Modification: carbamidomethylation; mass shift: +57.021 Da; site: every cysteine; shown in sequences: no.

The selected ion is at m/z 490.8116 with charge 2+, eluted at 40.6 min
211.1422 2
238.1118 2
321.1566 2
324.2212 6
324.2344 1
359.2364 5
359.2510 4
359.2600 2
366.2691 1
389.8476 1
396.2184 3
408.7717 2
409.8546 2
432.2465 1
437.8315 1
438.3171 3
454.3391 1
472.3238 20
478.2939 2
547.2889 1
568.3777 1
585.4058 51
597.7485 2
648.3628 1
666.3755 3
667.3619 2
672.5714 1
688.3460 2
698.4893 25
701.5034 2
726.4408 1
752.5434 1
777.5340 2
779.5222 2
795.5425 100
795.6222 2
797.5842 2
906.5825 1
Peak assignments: y3 +LAR at 359.2364 | y4 +I at 472.3238 | y5 +L at 585.4058 | y6 +L at 698.4893 | y7 +P at 795.5425 | b4 at 396.2184 | y5-NH3 at 568.3777 | y8-NH3 at 906.5825 | internal PL at 211.1422
Leading candidate: GQPLLILAR 0.99
Modified residues: none | Theoretical neutral mass: 979.6179 Da | Matched intensity: 79% | Bonds covered: 5 of 8 | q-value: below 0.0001 | Source protein: Feruloyl-CoA synthetase (CCNA_00395, A0A0H3C4G9) | Observed mass: 979.609 Da

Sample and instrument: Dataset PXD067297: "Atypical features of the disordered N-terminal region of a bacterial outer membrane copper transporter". Sample from Caulobacter vibrioides NA1000. Conditions of this sample: strain: NA1000; medium: PYE. The peptides come from proteins digested with trypsin. Data were collected on timsTOF Pro.